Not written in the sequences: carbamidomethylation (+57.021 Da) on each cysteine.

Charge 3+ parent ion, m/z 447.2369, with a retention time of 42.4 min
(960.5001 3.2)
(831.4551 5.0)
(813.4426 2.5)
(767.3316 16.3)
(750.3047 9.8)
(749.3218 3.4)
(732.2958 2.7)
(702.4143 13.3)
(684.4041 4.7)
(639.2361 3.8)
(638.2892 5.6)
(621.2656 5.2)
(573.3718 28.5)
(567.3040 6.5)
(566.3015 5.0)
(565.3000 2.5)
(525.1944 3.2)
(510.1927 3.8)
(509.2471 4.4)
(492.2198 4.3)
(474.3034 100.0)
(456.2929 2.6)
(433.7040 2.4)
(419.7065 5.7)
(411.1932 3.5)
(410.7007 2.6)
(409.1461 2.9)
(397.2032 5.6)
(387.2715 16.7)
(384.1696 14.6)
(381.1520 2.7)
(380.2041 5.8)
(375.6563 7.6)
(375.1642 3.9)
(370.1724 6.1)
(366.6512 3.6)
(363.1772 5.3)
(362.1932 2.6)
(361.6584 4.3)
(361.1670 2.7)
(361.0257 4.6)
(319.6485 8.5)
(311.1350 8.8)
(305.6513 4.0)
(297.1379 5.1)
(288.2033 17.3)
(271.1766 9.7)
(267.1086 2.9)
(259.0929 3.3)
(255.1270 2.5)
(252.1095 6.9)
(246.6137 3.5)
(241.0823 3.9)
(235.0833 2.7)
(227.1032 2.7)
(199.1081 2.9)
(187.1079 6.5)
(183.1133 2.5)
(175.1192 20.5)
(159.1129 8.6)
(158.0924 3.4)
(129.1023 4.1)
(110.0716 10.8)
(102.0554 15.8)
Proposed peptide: KNHEEEVSVLR
Confidence: secure, 99%
Calculated mass: 1338.6892 Da
Mass error: -0.2 ppm
Intensity explained: 83%
Bond coverage: 8 of 10
Source protein: Keratin, type I cuticular Ha6 (KRT36, O76013)
Neutral mass: 1338.689 Da
Peak identities:
m/z 474.30: y4+
m/z 573.37: y5+
m/z 175.12: y1+
m/z 288.20: y2+
m/z 387.27: y3+
m/z 767.33: b6+
m/z 102.06: immonium E
m/z 384.17: b6++
m/z 702.41: y6+
m/z 110.07: immonium H
m/z 750.30: b6-NH3+
m/z 271.18: y2-NH3+
m/z 311.14: b5-NH3++
m/z 159.11: int(VS-CO)
m/z 319.65: b5++
m/z 375.66: b6-NH3++
m/z 252.11: int(NH)
m/z 187.11: int(VS)
m/z 380.20: b3+
m/z 638.29: b5+
m/z 363.18: b3-NH3+
m/z 621.27: b5-NH3+
m/z 831.46: y7+
m/z 684.40: y6-H2O+
m/z 509.25: b4+
m/z 492.22: b4-NH3+
m/z 241.08: int(EE-H2O)
m/z 375.16: b6-H2O++
m/z 510.19: int(NHEE)
m/z 246.61: b4-NH3++
m/z 749.32: b6-H2O+
m/z 158.09: y1-NH3+
m/z 259.09: int(EE)
m/z 960.50: y8+
m/z 525.19: int(HEEE)
m/z 267.11: int(HE)
m/z 381.15: int(NHE)
m/z 456.29: y4-H2O+
m/z 362.19: b3-H2O+
m/z 813.44: y7-H2O+
m/z 255.13: b4++
m/z 433.70: b7++

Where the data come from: The origin of the sample is Homo sapiens. Sample conditions: material: stimulated saliva; extract: LysC and trypsin digest; method: nano-LC C18 reversed phase, Q Exactive HF, top12 DDA HCD. Protease for the digest: trypsin. For these spectra the fragmentation method was HCD.